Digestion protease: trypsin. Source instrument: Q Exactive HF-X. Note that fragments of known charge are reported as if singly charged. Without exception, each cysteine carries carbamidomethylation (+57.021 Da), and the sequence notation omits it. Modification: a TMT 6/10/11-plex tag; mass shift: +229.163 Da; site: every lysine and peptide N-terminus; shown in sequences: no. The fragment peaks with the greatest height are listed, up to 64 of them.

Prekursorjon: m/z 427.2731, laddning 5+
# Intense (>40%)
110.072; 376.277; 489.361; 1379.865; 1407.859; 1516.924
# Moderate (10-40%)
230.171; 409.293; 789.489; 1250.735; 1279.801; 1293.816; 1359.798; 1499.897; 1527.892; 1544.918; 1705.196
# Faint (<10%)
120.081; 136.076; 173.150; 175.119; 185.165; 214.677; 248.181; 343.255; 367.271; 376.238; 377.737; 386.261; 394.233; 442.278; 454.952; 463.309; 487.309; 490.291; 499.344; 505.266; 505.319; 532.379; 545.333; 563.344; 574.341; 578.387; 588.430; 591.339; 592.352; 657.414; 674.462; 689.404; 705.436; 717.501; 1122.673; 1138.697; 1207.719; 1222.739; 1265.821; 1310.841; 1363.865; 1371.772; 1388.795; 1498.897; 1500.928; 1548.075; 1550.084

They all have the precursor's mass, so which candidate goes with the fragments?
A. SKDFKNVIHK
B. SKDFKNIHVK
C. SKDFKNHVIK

Answer: C
Compare the matched b and y ions: 5 for A, 5 for B and 8 for C.

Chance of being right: 99%
Fragment assignments:
376.277 y1
489.361 y2
588.430 y3
674.462 b2
789.489 b3
1293.816 b5
1407.859 b6
1544.918 b7
1527.892 b7-NH3
1265.821 a5
1379.865 a6
1516.924 a7
110.072 imm(H)
120.081 imm(F)
230.171 intact tag